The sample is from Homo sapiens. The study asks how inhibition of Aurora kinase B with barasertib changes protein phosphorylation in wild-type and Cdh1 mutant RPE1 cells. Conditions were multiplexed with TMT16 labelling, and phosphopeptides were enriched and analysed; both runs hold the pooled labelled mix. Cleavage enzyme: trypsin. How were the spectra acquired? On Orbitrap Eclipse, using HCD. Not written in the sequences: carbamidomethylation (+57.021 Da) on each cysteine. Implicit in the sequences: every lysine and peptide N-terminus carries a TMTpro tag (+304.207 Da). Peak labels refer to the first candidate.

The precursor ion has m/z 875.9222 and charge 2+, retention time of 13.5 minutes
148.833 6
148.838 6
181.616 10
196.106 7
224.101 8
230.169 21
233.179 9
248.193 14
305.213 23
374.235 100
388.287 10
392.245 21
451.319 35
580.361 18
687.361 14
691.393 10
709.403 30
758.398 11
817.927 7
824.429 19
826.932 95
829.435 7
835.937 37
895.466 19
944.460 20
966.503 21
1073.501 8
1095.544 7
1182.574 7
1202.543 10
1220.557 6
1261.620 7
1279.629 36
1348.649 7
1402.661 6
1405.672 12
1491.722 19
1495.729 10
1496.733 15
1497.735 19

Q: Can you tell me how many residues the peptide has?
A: Number of residues: 10.

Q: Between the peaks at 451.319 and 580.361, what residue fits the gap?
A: Observed 129.042, residue mass 129.043, matched to glutamate (E).

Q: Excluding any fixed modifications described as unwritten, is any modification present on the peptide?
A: Yes. What should be reported: phosphorylation on S1.

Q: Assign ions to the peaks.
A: 305.21 = cleaved tag; 451.32 = y1; 580.36 = y2; 687.36 = b4-H3PO4; 691.39 = y3-H2O; 709.40 = y3; 758.40 = b5-H3PO4; 824.43 = y4; 826.93 = prec-H3PO4^2; 829.44 = b6-H3PO4; 895.47 = y5; 944.46 = b7-H3PO4; 966.50 = y6; 1073.50 = b8-H3PO4; 1095.54 = y7; 1182.57 = y8; 1202.54 = b9-H3PO4; 1261.62 = y9-H2O; 1279.63 = y9

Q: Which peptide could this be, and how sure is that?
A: S(ph)PSEAADEEK
Confidence in the match: 98%
Could also be: nothing close

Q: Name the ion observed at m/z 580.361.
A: That's y2 at m/z 580.361, in other words the last 2 residues (EK), charge 1+.

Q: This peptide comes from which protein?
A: Isoform 2 of Ran-binding protein 3 (RANBP3, Q9H6Z4-2), residues 219 to 228.